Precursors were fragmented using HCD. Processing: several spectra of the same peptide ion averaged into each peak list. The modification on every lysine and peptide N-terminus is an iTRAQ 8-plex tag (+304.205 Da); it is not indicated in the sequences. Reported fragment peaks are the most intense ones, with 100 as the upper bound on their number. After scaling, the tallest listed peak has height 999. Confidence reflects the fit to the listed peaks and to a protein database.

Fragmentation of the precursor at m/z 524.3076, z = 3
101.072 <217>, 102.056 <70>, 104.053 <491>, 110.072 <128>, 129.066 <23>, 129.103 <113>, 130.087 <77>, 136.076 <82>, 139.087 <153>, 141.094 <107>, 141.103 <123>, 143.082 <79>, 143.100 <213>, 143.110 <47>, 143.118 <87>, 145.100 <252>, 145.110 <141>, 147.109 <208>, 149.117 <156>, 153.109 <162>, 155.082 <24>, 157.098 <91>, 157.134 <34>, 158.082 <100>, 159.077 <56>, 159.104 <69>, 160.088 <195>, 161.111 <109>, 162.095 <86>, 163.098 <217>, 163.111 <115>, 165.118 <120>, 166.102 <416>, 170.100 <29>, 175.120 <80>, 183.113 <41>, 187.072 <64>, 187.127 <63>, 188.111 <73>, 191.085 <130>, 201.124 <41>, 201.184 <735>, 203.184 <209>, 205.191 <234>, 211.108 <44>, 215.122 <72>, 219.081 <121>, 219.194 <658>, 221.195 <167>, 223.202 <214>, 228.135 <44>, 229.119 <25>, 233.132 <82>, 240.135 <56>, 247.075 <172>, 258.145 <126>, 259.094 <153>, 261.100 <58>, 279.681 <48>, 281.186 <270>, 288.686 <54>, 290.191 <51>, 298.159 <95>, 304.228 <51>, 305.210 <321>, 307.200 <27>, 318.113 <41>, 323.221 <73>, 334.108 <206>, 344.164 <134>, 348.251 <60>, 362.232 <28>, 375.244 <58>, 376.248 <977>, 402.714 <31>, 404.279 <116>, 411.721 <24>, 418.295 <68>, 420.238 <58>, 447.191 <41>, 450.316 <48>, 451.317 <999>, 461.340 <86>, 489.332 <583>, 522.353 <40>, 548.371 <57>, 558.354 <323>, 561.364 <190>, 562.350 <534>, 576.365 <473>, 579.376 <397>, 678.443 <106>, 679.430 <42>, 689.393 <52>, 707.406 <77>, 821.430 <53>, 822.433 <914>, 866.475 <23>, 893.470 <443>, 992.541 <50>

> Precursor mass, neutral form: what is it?
Applying (m/z − 1.00728) × 3 yields 1569.901 Da.

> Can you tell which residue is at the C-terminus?
Residue: lysine (K).

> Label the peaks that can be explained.
451.317 = y1 +K | 579.376 = y2 +Q | 290.191 = y2^2+ | 678.443 = y3 +V | 375.244 = y4^2+ +A | 376.248 = b1 +A | 489.332 = b2 +L | 576.365 = b3 +S | 707.406 = b4 +M | 822.433 = b5 +D | 893.470 = b6 +A | 992.541 = b7 +V | 561.364 = y2-H2O | 562.350 = y2-NH3 | 558.354 = b3-H2O | 689.393 = b4-H2O | 348.251 = a1 | 461.340 = a2 | 548.371 = a3 | 159.077 = int. DA-CO | 183.113 = int. LS-H2O | 187.072 = int. DA | 191.085 = int. SM-CO | 201.124 = int. LS | 219.081 = int. SM | 228.135 = int. VQ | 247.075 = int. MD | 318.113 = int. MDA | 334.108 = int. SMD | 447.191 = int. LSMD | 101.072 = imm Q | 104.053 = imm M | 305.210 = whole tag

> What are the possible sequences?
ALSMDAVQK
Reliability: very high

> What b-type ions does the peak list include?
b1, b2, b3, b4, b5, b6 and b7.